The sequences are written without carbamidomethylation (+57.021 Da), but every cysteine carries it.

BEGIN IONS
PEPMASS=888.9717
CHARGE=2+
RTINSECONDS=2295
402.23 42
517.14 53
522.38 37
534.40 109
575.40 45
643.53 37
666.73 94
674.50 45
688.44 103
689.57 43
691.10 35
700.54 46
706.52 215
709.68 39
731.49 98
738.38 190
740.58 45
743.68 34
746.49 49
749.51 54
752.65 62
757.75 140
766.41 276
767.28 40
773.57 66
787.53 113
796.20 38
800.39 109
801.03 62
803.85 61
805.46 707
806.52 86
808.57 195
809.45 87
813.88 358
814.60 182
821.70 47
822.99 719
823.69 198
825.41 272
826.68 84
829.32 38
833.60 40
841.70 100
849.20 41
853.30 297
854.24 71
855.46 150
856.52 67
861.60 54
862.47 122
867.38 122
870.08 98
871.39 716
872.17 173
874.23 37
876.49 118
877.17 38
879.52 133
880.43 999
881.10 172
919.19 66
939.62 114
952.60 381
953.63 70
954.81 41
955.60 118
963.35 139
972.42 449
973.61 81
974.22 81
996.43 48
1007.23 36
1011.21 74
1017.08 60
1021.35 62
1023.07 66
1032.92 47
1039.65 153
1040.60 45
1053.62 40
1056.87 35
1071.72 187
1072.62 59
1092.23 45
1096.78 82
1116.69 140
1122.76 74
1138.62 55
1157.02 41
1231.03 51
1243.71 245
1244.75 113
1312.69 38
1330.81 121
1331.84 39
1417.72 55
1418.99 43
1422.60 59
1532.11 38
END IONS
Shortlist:
#1 IGAIHTIVFSGFSSGGLN, probability 0.99
Mods: none; Elemental formula: C81H125N21O24; Monoisotopic mass: 1775.9206 Da; Precursor mass error: +4.6 ppm; Precursor neutral mass: 1775.929 Da; Peptide ends: one end was not made by the enzyme; Order not fixed by the main ion series: I1-I7
Fragment matches:
y_6: 534.40
b_6-H2O: 575.40
b_7-H2O: 688.44
b_7-H2O M+1: 689.57
b_7: 706.52
y_8: 738.38
b_16 2+: 766.41
b_8-H2O: 787.53
b_8: 805.46
b_8 M+1: 806.52
b_17 2+: 822.99
y_9: 825.41
precursor-H2O 2+: 880.43
b_9: 952.60
b_9 M+1: 953.63
y_10: 972.42
y_10 M+1: 973.61
b_10: 1039.65
b_10 M+1: 1040.60
y_11-H2O: 1053.62
b_11: 1096.78
b_12: 1243.71
b_12 M+1: 1244.75
b_13-H2O: 1312.69
b_13: 1330.81
b_13 M+1: 1331.84
b_14: 1417.72

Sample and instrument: Proteins were proteolysed with trypsin. Fragmentation method: CID. Low-resolution MS/MS; allow 0.5 m/z on fragment masses.